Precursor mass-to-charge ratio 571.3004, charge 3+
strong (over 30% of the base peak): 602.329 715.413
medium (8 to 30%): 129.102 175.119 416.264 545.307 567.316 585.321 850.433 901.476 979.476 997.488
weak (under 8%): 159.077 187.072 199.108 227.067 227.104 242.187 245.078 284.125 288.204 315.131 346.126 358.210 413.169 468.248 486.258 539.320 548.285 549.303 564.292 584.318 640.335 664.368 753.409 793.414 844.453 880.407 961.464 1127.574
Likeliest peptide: EDLKVPEGELGEQLR, very strong
Modifications: none
Precursor mass error: +0.3 ppm
From protein: Eukaryotic translation initiation factor 5A (eEF5, Q9GU68)
Taxon: Drosophila melanogaster
Observed mass: 1710.879 Da
Residues the ladder does not order: E1-D2, L3-K4, P6-E7
Peaks accounted for:
602.329 → y5
715.413 → y6
567.316 → b5-H2O
545.307 → y4
979.476 → b9-H2O
416.264 → y3
585.321 → b5
901.476 → y8
997.488 → b9
175.119 → y1
850.433 → b8-H2O
413.169 → int. PEGE
187.072 → int. EG
1127.574 → y10
227.104 → int. PE
468.248 → b4-H2O
358.210 → y6 2+
245.078 → b2
288.204 → y2
564.292 → y10 2+
793.414 → b7-H2O
242.187 → int. LK
284.125 → int. PEG
486.258 → b4
584.318 → y5-H2O
315.131 → int. GEQ
227.067 → b2-H2O
159.077 → int. EG-CO
844.453 → y7
199.108 → int. PE-CO
664.368 → b6-H2O

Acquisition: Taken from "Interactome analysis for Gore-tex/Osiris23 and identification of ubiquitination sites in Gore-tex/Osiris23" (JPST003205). The sample derives from Drosophila melanogaster. Sample details: strain: Schneider 2 (S2) cells; material: cultured cells; medium: Sf-900II serum-free medium. Cleaved with trypsin.